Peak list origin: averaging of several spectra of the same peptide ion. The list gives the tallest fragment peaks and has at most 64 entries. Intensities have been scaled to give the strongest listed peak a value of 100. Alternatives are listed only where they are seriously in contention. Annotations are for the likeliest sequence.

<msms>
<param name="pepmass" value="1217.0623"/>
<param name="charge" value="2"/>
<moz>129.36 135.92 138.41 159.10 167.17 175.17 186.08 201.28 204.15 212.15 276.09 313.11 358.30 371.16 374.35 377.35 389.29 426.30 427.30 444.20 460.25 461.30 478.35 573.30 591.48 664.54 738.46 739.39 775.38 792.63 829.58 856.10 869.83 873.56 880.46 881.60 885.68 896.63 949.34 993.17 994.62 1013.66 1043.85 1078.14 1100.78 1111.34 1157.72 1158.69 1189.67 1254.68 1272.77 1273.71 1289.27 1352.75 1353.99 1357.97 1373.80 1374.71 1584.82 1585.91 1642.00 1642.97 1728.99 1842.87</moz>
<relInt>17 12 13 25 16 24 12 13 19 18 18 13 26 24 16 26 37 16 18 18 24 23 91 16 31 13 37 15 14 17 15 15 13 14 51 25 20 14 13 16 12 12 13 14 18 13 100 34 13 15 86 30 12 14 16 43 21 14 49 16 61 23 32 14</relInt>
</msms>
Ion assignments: y1+ 175.17 | b4-H2O+ 371.16 | y3+ 377.35 | b4+ 389.29 | y4+ 478.35 | b6-H2O+ 573.30 | y5+ 591.48 | y6+ 738.46 | y6+ isotope 739.39 | b8-NH3+ 775.38 | y16-H2O++ 856.10 | y7+ 885.68 | y8+ 1013.66 | y9+ 1100.78 | y10+ 1157.72 | y10+ isotope 1158.69 | y11-H2O+ 1254.68 | y11+ 1272.77 | y11+ isotope 1273.71 | y12+ 1373.80 | y12+ isotope 1374.71 | y14+ 1584.82 | y14+ isotope 1585.91 | y15+ 1642.00 | y15+ isotope 1642.97 | y16+ 1728.99 | b18+ 1842.87
Proposed sequence: GMLSMANSGPNTN[+0.9840]GSQFFITTTR
Confidence: 98%
Other contenders: none
Modified residues: deamidation on N13; Molecular formula: C102H161N29O36S2; Intensity explained: 57%; Bond coverage: 15 of 22

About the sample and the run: Species: Zea mays. Precursors were fragmented using HCD. Low-resolution MS/MS; allow 0.5 m/z on fragment masses.